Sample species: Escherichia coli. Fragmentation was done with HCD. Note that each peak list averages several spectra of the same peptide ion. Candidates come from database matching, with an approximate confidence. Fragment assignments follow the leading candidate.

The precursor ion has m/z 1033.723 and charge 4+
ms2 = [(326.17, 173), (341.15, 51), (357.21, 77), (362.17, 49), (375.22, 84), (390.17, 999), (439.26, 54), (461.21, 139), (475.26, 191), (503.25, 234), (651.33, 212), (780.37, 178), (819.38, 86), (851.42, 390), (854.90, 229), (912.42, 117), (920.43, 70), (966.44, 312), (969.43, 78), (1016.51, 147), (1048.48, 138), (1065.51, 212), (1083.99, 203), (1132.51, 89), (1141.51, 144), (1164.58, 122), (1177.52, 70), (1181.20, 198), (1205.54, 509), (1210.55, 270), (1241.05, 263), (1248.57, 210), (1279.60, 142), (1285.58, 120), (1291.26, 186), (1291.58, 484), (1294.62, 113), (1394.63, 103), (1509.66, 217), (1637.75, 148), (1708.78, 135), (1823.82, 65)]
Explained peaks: {"375.22": "y3", "651.33": "y5", "326.17": "y5 2+", "780.37": "y6", "851.42": "y7", "966.44": "y8", "1065.51": "y9", "1164.58": "y10", "1279.60": "y11", "1394.63": "y12", "1509.66": "y13", "1637.75": "y14", "819.38": "y14 2+", "1708.78": "y15", "854.90": "y15 2+", "1823.82": "y16", "912.42": "y16 2+", "969.43": "y17 2+", "1083.99": "y20 2+", "1141.51": "y21 2+", "1205.54": "y23 2+", "1241.05": "y24 2+", "1291.58": "y25 2+", "1210.55": "y34 3+", "1291.26": "y36 3+", "390.17": "b3", "503.25": "b4", "1294.62": "b11", "357.21": "y3-H2O", "1132.51": "y21-H2O 2+", "439.26": "b4-CH4SO", "362.17": "a3", "475.26": "a4", "461.21": "M[Oxidation]EIA internal"}
What it could be:
1. LM[Oxidation]EIAQQQHAQQQTAGADASANN[Deamidated]AKDDDVVDAEFEEVK	0.95
Chemical formula: C170H267N49O69S
Protein: Chaperone protein DnaK (dnaK, P0A6Y8)
Order taken from the database: L1-M2, A5-Q11, G16-A17, A19-A21, F34-E35, E36-K38